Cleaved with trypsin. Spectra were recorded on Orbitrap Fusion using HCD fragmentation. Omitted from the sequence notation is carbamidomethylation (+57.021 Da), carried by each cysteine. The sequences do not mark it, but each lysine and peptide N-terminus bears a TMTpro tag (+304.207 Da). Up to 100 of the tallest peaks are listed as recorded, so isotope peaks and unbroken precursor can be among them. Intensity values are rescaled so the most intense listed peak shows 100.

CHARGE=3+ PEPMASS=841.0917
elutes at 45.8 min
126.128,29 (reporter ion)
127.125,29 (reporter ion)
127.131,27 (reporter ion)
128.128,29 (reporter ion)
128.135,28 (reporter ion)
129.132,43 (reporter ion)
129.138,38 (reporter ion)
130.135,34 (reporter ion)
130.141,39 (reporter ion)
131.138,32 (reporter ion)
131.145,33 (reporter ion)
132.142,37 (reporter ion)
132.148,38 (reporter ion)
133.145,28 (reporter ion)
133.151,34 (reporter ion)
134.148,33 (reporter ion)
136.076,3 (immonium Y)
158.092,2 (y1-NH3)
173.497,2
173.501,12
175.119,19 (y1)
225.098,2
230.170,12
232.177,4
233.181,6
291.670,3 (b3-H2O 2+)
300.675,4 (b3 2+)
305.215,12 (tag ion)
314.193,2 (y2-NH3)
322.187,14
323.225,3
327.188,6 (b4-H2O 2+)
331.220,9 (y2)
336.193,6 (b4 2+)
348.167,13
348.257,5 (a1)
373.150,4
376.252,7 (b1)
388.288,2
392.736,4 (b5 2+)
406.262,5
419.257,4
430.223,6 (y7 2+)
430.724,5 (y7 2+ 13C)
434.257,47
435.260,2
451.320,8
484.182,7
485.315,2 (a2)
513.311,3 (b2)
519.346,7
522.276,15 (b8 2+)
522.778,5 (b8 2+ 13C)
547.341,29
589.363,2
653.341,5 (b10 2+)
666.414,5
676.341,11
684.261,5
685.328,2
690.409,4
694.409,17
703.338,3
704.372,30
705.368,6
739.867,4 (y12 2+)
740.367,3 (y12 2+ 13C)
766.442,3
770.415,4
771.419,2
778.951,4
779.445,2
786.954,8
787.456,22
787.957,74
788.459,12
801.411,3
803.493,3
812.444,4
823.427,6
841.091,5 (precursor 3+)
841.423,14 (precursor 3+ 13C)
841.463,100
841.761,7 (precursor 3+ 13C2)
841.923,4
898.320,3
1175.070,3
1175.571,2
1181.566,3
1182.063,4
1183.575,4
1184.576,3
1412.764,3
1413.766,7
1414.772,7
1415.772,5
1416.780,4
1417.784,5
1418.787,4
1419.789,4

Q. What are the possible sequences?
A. AHSALSGDYVIEDVQGEDRR, probability 99%

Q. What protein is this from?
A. eEF1A lysine and N-terminal methyltransferase (Mettl13, A0A8I5ZV13), residues 390 to 409.

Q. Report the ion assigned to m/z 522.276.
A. Ion b8 2+ is the peak at m/z 522.276: the first 8 residues (AHSALSGD), charge 2+.

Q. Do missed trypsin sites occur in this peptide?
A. 1 skipped, after R19.

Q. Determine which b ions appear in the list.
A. b1, b2, b3, b4, b5, b8 and b10.